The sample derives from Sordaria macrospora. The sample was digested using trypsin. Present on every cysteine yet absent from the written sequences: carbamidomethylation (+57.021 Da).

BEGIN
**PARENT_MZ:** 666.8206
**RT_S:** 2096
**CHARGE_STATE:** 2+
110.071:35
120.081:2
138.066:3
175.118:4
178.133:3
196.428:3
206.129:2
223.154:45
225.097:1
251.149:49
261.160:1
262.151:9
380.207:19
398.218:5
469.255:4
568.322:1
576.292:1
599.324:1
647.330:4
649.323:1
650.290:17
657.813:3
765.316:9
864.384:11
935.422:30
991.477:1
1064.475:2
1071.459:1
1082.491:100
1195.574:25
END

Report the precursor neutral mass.
That works out to 1331.627 Da: (m/z − 1.00728) × 2.

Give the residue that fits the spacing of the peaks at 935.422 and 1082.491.
Spacing 147.069 -> phenylalanine (F), residue mass 147.068.

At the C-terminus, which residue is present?
Arginine, R.

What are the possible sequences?
1) HLFAVDCVESR, very strong

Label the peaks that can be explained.
110.071 (immonium H), 120.081 (immonium F), 175.118 (y1), 223.154 (a2), 251.149 (b2), 261.160 (internal-LF), 262.151 (y2), 380.207 (b3-18), 398.218 (b3), 469.255 (b4), 568.322 (b5), 650.290 (y5), 657.813 (precursor-18^2), 765.316 (y6), 864.384 (y7), 935.422 (y8), 1064.475 (y9-18), 1082.491 (y9), 1195.574 (y10)

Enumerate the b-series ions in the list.
b2, b3, b4 and b5.

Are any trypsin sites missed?
Count: 0.

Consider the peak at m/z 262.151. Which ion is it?
m/z 262.151, ion y2, the last 2 residues (SR), charge 1+.

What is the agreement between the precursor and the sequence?
That is an error of -1.9 ppm, since the calculated m/z is 666.8219.